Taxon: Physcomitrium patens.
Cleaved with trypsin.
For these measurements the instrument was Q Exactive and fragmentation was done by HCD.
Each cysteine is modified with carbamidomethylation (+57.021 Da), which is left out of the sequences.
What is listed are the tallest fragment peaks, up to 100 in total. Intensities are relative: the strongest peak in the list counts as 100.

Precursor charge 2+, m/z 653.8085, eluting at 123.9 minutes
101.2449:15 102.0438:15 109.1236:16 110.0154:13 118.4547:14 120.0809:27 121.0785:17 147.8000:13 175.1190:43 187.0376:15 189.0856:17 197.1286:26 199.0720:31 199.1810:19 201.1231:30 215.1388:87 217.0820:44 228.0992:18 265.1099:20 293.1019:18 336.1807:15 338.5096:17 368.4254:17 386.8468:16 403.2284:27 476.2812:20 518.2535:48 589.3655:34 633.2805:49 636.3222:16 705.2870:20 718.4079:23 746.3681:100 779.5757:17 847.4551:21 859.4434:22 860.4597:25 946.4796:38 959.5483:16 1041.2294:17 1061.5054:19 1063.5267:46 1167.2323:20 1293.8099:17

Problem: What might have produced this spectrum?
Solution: GSTDSLLDDVER
Match confidence: confident

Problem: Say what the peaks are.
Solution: 746.3681 -> y6; 633.2805 -> y5; 518.2535 -> y4; 175.1190 -> y1; 946.4796 -> y8; 403.2284 -> y3; 859.4434 -> y7; 1061.5054 -> y9; 228.0992 -> b3-H2O
Likely co-fragmented peptide: ELSEEELTSLR (2+), giving 476.2812 -> y4; 589.3655 -> y5; 718.4079 -> y6; 1063.5267 -> y9